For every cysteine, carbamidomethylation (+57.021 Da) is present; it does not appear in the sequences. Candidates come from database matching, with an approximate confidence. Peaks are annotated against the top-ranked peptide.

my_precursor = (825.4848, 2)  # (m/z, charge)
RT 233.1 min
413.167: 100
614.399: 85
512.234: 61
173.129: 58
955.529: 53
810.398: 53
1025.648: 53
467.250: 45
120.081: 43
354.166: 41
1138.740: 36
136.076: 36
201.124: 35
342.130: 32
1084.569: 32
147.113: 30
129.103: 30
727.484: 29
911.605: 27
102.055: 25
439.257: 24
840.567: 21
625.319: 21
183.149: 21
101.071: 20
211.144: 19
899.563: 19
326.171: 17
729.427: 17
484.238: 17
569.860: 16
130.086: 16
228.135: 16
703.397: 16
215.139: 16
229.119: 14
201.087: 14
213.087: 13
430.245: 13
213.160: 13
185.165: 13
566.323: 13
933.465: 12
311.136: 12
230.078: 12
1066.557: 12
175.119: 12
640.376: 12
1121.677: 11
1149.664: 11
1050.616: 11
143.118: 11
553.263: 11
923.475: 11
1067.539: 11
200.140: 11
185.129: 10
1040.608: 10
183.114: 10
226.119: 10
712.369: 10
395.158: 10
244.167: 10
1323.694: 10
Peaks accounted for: 413.17 -> b4 | 614.40 -> y5 | 512.23 -> b5 | 810.40 -> b8 | 1025.65 -> y9 | 1138.74 -> y10 | 342.13 -> b3 | 147.11 -> y1 | 129.10 -> y1-18 | 727.48 -> y6 | 911.61 -> y8 | 102.06 -> imm E | 840.57 -> y7 | 625.32 -> b6 | 183.15 -> int(LP-28) | 101.07 -> imm Q | 211.14 -> int(LP) | 484.24 -> a5 | 130.09 -> y1-17 | 228.14 -> int(LN) | 215.14 -> int(TL) | 201.09 -> int(EA) | 213.09 -> b2 | 213.16 -> int(VL) | 185.17 -> int(VL-28) | 923.48 -> b9 | 200.14 -> int(LN-28) | 185.13 -> int(AL) | 395.16 -> b4-18
Best hit: [Gln->pyro-Glu]-QTEAVLNALLPTLRK
Reliability: 0.99
Formula: C74H128N20O22
Calculated monoisotopic mass: 1648.9512 Da
Precursor error: +2.3 ppm
Matched intensity: 54%
Source protein: Kinesin-like protein KIF18A (KIF18A, Q8NI77)
Protein positions: 568-582
Taxon: Homo sapiens
Order not shown by the fragments: Q1-T2, P11-R14

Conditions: In terms of species, the sample is from Homo sapiens. Experimental condition: material: cell line; strain: A2780. Protease: trypsin. The technique used to fragment the peptides was HCD.